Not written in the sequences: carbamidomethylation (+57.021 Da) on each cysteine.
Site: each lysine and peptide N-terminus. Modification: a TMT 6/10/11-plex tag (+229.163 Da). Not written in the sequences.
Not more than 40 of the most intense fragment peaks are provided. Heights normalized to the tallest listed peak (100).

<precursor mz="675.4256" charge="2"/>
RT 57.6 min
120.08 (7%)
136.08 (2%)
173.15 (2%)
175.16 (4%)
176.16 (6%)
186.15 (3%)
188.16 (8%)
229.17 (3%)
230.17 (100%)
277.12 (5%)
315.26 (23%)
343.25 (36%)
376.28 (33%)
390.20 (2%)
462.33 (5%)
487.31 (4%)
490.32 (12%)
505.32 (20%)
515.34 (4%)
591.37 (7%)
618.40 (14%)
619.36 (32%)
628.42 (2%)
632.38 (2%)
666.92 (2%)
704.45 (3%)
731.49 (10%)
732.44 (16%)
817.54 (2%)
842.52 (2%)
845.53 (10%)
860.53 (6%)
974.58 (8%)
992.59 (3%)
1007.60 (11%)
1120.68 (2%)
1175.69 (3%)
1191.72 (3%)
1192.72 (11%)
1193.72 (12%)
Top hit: LFELLEK, 50% / IFEILEK, 50%
Leucine and isoleucine cannot be told apart here.
Precursor neutral mass: 1348.837 Da
Labelled peaks under the best match: 120.08 [imm. F]; 230.17 [cleaved tag]; 277.12 [internal-FE]; 315.26 [a_1]; 343.25 [b_1]; 376.28 [y_1]; 390.20 [internal-FEL]; 462.33 [a_2]; 487.31 [y_2-H2O]; 490.32 [b_2]; 505.32 [y_2]; 591.37 [a_3]; 618.40 [y_3]; 619.36 [b_3]; 704.45 [a_4]; 731.49 [y_4]; 732.44 [b_4]; 817.54 [a_5]; 842.52 [y_5-H2O]; 845.53 [b_5]; 860.53 [y_5]; 974.58 [b_6]; 1007.60 [y_6]

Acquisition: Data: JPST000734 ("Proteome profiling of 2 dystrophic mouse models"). Derived from Mus musculus. Sample conditions: strain: C57BL/6 background; material: tibialis anterior muscle; health: mixed: healthy and Duchenne muscular dystrophy models; multiplexed genotypes: wild type, mdx, mdx52 (3 mice each); fraction: IEF fraction 58. The protein sample was treated with trypsin for digestion. Instrument and fragmentation method: Q Exactive, HCD.